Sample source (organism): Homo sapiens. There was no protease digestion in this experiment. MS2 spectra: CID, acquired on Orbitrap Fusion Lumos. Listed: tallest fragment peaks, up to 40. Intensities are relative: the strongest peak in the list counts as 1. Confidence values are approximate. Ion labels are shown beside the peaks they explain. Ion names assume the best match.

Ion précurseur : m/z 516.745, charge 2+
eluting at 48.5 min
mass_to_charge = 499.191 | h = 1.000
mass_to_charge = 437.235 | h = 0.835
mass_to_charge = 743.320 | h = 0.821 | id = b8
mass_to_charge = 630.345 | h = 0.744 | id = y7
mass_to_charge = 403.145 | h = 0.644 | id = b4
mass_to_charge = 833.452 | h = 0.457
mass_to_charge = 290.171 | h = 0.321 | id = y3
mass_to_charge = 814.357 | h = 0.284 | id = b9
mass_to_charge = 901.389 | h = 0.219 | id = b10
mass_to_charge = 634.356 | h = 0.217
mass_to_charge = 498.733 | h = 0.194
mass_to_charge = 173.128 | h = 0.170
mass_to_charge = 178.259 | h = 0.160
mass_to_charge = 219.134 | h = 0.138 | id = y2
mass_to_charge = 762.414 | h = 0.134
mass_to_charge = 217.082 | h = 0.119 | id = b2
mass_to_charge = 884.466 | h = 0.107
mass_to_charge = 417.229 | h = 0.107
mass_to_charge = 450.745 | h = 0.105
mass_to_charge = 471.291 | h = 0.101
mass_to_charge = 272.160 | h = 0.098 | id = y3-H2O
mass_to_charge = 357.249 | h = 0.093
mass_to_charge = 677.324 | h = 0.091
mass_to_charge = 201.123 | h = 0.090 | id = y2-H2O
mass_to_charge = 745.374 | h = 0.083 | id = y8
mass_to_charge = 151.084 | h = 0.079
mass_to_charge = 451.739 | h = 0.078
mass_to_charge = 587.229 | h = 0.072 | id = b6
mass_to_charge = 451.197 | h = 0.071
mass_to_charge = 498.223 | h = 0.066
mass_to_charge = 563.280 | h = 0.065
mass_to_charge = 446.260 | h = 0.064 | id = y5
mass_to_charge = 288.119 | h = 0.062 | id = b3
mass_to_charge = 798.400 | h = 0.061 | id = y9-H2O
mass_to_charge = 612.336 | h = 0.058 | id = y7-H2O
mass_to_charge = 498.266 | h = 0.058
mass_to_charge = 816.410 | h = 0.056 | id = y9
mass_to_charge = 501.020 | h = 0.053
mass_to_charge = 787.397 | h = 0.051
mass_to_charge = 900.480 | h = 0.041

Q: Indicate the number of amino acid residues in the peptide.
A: Length: 11 residues.

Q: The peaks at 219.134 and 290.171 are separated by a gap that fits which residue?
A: Here the gap is 71.037, a match for alanine (A) with its residue mass of 71.037.

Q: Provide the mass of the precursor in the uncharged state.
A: (m/z − 1.00728) × 2 = 1031.475 Da.

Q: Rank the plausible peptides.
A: {"SEADPSGVASI": 0.99}
Another precursor seems to contribute: SLAQYNPKL, 2+, precursor 517.29. Ions: 357.249 y3, 471.291 y4, 563.280 b5, 634.356 y5, 677.324 b6, 762.414 y6, 833.452 y7